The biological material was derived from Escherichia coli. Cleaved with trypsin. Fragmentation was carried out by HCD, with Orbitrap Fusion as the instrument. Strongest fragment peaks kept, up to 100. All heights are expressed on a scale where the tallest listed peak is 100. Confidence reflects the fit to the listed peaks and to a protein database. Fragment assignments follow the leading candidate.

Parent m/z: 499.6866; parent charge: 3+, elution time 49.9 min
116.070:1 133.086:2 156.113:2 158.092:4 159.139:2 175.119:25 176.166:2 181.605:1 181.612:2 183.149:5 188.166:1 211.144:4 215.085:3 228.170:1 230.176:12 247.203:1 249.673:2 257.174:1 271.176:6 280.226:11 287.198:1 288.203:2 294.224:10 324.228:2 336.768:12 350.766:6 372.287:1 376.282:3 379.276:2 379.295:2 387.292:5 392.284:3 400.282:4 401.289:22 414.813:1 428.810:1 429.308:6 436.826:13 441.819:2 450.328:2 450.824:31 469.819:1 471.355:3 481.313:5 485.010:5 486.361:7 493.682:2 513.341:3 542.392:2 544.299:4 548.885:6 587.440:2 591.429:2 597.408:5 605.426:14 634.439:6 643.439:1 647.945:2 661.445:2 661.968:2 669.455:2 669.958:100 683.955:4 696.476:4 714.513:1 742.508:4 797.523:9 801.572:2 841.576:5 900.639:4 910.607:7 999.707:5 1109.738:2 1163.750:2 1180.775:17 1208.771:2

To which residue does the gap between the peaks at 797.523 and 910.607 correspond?
Here the gap is 113.084, a match for leucine or isoleucine (L/I) with its residue mass of 113.084.

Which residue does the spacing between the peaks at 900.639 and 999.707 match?
The observed gap, 99.068, agrees with the residue mass of valine (V), 99.068.

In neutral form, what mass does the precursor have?
1496.038 Da, which is the difference m/z − 1.00728 multiplied by 3.

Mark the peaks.
  175.12 y1 +R
  288.20 y2 +L
  401.29 y3 +I
  249.67 y4 2+ +P
  597.41 y5 +V
  696.48 y6 +V
  797.52 y7 +T
  910.61 y8 +I
  587.44 b1 +[+229.1629]-K[+229.1629]
  294.22 b1 2+
  350.77 b2 2+ +I
  801.57 b3 +T
  900.64 b4 +V
  450.82 b4 2+
  999.71 b5 +V
  548.89 b6 2+ +P
  605.43 b7 2+ +I
  661.97 b8 2+ +L
  158.09 y1-NH3
  271.18 y2-NH3
  481.31 y4-NH3
  392.28 b3-H2O 2+
  441.82 b4-H2O 2+
  493.68 parent-H2O 3+
  324.23 internal PIL

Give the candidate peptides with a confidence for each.
[+229.1629]-K[+229.1629]ITVVPILR (0.99)

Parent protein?
Uracil phosphoribosyltransferase (upp, P0A8F2), residues 70 to 78.